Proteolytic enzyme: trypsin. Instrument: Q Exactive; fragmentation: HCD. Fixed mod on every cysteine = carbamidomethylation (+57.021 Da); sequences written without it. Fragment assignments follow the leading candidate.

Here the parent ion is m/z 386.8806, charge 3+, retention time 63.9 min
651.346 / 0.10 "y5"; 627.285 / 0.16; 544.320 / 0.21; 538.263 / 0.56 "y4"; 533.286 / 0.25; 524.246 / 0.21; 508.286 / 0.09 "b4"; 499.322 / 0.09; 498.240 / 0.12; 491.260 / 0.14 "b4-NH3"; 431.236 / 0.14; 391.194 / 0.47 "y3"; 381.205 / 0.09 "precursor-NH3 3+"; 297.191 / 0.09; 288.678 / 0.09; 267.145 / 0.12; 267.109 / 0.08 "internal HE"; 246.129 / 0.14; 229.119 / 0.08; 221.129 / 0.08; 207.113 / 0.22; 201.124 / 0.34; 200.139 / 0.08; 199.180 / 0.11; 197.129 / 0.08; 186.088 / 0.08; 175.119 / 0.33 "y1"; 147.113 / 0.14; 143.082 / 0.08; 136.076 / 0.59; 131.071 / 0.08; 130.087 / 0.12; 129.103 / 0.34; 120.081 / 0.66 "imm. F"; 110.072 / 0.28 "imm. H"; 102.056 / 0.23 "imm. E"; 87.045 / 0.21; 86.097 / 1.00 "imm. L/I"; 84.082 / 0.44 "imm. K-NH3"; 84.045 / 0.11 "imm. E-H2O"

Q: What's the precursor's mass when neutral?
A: Neutral mass: 1157.620 Da; formula: (m/z − 1.00728) × 3.

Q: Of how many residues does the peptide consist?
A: Residues: 9.

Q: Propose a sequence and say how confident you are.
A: KLHEIFSER
Certainty: 99%
Alternatives: none in contention

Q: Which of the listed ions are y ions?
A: y1, y3, y4 and y5.

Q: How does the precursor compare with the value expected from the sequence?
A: That is an error of +0.6 ppm, since the calculated m/z is 386.8804.

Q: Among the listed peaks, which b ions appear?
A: b4.

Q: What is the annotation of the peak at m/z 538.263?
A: At m/z 538.263: y4, corresponding to the last 4 residues (FSER), charge 1+.